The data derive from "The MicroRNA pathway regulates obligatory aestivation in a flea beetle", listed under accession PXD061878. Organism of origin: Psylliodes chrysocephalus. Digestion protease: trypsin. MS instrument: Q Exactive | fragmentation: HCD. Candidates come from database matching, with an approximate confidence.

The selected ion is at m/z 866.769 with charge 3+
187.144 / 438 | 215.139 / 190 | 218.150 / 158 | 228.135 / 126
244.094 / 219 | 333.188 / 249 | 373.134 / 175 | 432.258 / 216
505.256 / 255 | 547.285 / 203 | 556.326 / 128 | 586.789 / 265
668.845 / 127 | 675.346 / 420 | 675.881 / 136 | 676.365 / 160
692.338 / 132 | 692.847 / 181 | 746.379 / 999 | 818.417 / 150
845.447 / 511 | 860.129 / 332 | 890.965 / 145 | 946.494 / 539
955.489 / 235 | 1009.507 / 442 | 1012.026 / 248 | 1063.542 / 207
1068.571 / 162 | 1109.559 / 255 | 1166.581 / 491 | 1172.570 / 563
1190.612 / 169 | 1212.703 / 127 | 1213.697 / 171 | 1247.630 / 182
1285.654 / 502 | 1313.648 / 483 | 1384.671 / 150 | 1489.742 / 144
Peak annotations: [(333.188, "y(3)"), (432.258, "y(4)"), (547.285, "y(5)"), (675.346, "y(6)"), (746.379, "y(7)"), (845.447, "y(8)"), (946.494, "y(9)"), (1109.559, "y(10)"), (1166.581, "y(11)"), (1313.648, "y(12)"), (1009.507, "b(9)"), (505.256, "b(9)(2+)"), (1172.570, "b(10)"), (586.789, "b(10)(2+)"), (1285.654, "b(11)"), (1489.742, "b(13)"), (228.135, "int. QV"), (244.094, "int. DQ")]
Matches:
#1 AIRPDQVNDYIFGYTVAQDVSAR (prob. 99%)
Modifications: none; Molecular formula: C115H176N32O37; Monoisotopic mass: 2597.2874 Da; Explained intensity: 63%; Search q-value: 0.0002; Protein match: Fumarylacetoacetase-like C-terminal domain-containing protein (PSYICH_LOCUS14437, A0A9P0DC59); Location: 178-200; Organism: Psylliodes chrysocephalus; Observed mass: 2597.285 Da; Stretches of unproven order: A1-D9, S21-R23